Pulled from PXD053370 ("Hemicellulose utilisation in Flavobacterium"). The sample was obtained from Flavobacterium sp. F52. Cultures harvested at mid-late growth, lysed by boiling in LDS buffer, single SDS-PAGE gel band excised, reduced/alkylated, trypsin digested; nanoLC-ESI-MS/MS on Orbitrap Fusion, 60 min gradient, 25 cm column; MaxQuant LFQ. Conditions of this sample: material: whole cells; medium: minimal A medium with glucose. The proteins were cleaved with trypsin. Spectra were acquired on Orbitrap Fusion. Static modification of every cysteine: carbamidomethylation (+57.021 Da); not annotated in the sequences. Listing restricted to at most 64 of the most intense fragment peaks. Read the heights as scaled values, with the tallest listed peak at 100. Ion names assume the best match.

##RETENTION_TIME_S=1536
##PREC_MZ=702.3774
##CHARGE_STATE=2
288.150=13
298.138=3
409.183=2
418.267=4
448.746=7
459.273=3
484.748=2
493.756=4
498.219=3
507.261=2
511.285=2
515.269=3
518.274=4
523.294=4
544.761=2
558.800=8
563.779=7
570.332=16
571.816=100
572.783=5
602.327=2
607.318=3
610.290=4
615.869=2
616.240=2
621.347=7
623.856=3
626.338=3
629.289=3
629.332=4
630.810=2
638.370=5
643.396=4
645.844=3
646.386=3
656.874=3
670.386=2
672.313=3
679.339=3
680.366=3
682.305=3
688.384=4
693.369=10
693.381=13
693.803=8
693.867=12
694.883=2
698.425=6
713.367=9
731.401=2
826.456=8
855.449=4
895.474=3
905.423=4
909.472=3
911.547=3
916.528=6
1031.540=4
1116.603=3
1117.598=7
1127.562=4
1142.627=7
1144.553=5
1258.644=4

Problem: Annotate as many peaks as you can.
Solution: 288.150 b_2; 418.267 y_4; 484.748 b_9-H2O 2+; 493.756 b_9 2+; 558.800 y_11 2+; 563.779 b_11-H2O 2+; 572.783 b_11 2+; 629.332 b_12 2+; 693.369 parent-H2O 2+; 693.867 parent-NH3 2+; 713.367 b_7; 826.456 b_8; 1116.603 y_11; 1144.553 b_11

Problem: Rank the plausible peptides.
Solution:
1. MRPGTLGICASIK - 0.99

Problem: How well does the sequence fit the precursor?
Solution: Theoretical m/z = 702.3785, thus error = -1.6 ppm.

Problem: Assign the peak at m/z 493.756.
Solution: The m/z 493.756 peak is b_9 2+, meaning the first 9 residues (MRPGTLGIC), charge 2+.

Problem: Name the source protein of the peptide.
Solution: Methylenetetrahydrofolate reductase (metF, A0AAC9GHF4, Flavobacterium anhuiense), residues 73 to 85; the same sequence is also encoded elsewhere (other genes: 2).

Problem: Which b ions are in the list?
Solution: b2, b7, b8, b9, b11 and b12.